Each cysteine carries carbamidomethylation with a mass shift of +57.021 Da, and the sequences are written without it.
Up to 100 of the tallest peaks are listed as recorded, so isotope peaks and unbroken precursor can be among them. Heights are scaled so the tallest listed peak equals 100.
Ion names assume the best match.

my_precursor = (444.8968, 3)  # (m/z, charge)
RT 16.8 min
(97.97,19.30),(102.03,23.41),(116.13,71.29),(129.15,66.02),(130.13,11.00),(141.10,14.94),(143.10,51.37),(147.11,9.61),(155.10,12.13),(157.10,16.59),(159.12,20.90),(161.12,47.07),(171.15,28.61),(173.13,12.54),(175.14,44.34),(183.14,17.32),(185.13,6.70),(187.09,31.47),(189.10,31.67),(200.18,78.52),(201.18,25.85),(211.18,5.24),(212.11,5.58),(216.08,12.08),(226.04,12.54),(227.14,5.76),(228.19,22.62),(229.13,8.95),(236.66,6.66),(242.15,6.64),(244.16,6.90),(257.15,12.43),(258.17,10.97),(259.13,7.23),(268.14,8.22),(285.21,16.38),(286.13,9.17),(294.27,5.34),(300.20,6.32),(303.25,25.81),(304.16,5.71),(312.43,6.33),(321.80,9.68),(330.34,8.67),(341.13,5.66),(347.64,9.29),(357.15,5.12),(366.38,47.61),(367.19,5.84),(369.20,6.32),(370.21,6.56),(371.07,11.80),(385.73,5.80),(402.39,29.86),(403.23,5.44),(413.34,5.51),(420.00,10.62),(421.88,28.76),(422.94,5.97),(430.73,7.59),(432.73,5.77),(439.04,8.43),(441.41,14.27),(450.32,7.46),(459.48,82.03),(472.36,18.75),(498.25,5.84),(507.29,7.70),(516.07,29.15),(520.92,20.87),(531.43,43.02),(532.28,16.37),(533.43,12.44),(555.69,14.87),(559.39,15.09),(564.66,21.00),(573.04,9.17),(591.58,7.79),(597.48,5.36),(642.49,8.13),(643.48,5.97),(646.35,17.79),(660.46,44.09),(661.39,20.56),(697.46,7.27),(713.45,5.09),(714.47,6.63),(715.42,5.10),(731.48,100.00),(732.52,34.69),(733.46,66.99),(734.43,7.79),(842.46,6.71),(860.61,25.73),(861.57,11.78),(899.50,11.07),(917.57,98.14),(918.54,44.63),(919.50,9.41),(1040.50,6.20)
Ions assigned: 731.48 y6, 917.57 y8, 459.48 y8²⁺, 366.38 y6²⁺, 161.12 a2, 918.54 y8+i, 175.14 y1, 660.46 y5, 531.43 y4, 732.52 y6+i, 189.10 b2, 402.39 y3, 516.07 y9²⁺ or b10²⁺, 171.15 b2-H2O, 303.25 b3 or y2, 860.61 y7, 661.39 y5+i, 285.21 b3-H2O or y2-H2O, 532.28 y4+i, 861.57 y7+i, 899.50 y8-H2O, 573.04 y10²⁺, 439.04 precursor-H2O³⁺, 642.49 y5-H2O, 430.73 y7²⁺, 450.32 y8-H2O²⁺, 714.47 y6-NH3, 403.23 y3+i, 713.45 y6-H2O
Possible peptides:
1. STNLGEAEEVKR | 99%
Chemical formula: C54H93N17O22 | Calculated monoisotopic mass: 1331.6681 Da | Intensity explained: 46% | Backbone bonds with an ion: 8 of 11 | Precursor neutral mass: 1331.669 Da | Stretches of unproven order: S1-T2, N3-L4, V10-K11

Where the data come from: The sample derives from Toxoplasma gondii. The peptides come from proteins digested with trypsin. The peptides were measured on Orbitrap Eclipse. Fragment m/z values are accurate only to about 0.5.